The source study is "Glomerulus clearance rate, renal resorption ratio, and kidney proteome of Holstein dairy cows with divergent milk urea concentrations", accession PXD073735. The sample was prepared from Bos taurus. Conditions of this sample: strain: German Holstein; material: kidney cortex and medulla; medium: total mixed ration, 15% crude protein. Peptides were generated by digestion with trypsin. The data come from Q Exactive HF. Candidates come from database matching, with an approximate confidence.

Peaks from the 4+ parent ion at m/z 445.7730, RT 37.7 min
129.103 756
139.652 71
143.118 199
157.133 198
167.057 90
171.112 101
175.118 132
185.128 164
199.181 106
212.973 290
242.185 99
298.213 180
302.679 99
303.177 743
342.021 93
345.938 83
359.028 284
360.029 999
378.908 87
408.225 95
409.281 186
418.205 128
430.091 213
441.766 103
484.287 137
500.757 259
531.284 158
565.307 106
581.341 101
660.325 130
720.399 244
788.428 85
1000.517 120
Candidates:
1. KIALLLKPDKEIDQR | confident
Mods: none; Theoretical neutral mass: 1779.0618 Da; Precursor error: +0.6 ppm; Matched intensity: 32%; Order not fixed by the main ion series: K1-I2, A3-K7, P8-D9
Ion assignments:
129.103 756 ?
139.652 71 ?
143.118 199 ?
157.133 198 ?
167.057 90 ?
171.112 101 ?
175.118 132 y1
185.128 164 ?
199.181 106 ?
212.973 290 ?
242.185 99 b2
298.213 180 int(IAL)
302.679 99 ?
303.177 743 y2
342.021 93 ?
345.938 83 ?
359.028 284 ?
360.029 999 ?
378.908 87 ?
408.225 95 ?
409.281 186 b4-NH3
418.205 128 y3
430.091 213 ?
441.766 103 ?
484.287 137 ?
500.757 259 y8^2
531.284 158 y4
565.307 106 ?
581.341 101 ?
660.325 130 y5
720.399 244 ?
788.428 85 y6
1000.517 120 y8